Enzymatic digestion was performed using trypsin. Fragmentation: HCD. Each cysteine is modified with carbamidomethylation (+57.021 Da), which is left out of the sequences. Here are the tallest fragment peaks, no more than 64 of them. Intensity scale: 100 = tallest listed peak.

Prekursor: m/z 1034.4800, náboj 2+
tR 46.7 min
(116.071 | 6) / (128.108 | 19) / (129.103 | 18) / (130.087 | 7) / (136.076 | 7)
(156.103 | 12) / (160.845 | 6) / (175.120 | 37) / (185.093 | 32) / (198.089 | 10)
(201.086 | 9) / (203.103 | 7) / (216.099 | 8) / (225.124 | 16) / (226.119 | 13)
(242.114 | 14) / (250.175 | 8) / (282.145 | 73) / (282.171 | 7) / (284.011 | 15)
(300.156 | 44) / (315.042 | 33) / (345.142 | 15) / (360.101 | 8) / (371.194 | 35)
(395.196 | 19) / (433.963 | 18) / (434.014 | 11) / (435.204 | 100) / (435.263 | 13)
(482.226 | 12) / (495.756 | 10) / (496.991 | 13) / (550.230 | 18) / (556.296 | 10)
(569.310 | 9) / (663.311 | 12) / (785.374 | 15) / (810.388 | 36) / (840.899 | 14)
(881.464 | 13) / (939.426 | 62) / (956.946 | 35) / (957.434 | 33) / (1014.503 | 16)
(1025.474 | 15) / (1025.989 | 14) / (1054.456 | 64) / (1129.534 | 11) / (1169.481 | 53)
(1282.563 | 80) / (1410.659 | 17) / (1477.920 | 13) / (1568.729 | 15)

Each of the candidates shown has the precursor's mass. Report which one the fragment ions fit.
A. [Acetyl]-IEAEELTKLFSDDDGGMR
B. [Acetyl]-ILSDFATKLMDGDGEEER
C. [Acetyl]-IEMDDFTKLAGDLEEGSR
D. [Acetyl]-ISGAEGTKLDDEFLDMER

[Acetyl]-ISGAEGTKLDDEFLDMER (D).

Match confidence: confident, 99%
Explained peaks:
a1+: 128.108
b1+: 156.103
y1+: 175.120
int SGA-H2O: 198.089
int AE: 201.086
int SGA: 216.099
b2-H2O+: 225.124
b3-H2O+: 282.145
b3+: 300.156
int SGAE: 345.142
b4+: 371.194
y3+: 435.204
b5-H2O+: 482.226
y4+: 550.230
y5+: 663.311
y6+: 810.388
b9-H2O+: 881.464
y7+: 939.426
y17++: 956.946
b10+: 1014.503
prec-H2O++: 1025.474
y8+: 1054.456
b11+: 1129.534
y9+: 1169.481
y10+: 1282.563
y11+: 1410.659
y13+: 1568.729